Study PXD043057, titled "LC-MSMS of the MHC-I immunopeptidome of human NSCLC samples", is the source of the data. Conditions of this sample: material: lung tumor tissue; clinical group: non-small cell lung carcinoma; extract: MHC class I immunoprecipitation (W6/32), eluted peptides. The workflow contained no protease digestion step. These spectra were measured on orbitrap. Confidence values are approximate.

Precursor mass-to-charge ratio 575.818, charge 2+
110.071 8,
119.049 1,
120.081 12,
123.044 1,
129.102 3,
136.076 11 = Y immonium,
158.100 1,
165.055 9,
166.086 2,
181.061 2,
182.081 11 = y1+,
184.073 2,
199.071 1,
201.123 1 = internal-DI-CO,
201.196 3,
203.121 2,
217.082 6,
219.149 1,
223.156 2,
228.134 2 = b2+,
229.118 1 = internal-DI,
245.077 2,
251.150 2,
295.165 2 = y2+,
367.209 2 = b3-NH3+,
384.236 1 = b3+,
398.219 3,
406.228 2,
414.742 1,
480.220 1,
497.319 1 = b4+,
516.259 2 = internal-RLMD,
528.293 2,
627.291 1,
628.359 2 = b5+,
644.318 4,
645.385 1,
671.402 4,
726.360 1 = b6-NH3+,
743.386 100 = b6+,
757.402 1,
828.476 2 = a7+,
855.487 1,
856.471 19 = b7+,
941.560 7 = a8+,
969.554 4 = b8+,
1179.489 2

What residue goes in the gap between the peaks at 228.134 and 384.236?
The gap comes to 156.102. The residue that fits is arginine (R), residue mass 156.101.

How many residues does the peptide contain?
The peptide is 9 residues long.

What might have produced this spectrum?
VQRLMDILY
Est. probability: 0.99

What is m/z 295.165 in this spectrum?
For m/z 295.165, the assignment is y2+: the last 2 residues (LY), charge 1+.